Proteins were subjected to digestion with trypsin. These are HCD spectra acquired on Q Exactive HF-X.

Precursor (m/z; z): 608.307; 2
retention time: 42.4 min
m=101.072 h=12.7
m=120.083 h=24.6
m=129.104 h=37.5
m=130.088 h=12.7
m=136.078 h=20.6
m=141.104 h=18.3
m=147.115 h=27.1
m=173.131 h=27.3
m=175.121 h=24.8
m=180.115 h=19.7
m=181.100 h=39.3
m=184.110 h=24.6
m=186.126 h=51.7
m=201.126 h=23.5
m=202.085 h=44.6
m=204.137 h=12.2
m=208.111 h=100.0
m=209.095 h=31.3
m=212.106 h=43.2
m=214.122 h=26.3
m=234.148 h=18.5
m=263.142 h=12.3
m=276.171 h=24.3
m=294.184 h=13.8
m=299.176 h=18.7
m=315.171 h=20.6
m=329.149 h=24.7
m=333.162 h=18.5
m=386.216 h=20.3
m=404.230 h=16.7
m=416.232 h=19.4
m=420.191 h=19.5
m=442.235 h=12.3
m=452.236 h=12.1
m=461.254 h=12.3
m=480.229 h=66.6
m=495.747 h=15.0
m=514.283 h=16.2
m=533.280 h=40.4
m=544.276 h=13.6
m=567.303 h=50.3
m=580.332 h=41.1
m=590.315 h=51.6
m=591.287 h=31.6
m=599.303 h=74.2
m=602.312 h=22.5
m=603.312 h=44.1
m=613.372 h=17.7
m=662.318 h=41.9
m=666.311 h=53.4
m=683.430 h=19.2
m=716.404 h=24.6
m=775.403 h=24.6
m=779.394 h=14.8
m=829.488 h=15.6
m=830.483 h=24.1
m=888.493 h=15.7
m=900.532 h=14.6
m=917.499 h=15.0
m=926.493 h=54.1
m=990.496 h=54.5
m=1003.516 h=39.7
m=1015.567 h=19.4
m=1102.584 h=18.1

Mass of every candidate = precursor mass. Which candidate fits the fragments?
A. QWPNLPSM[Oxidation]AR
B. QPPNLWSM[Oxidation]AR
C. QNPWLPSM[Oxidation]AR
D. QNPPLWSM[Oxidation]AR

B, namely QPPNLWSM[Oxidation]AR.

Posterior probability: 99%
Assignments: y1+ (175.121), y4+ (480.229), y5+ (666.311), y6+ (779.394), y8+ (990.496), y8++ (495.747), y9++ (544.276), y4-CH4SO+ (416.232), y5-CH4SO+ (602.312), y8-CH4SO+ (926.493), b2-H2O+ (208.111), b2-NH3+ (209.095), b4-NH3+ (420.191), b5-NH3+ (533.280), a1+ (101.072), precursor-H2O++ (599.303)
Probable second peptide in the scan: SNIALIGPTGSGK, 2+, precursor 607.85. Ions: y1+ (147.115), b2+ (202.085), y2+ (204.137), b3+ (315.171), y8+ (716.404), y9+ (829.488), y10+ (900.532)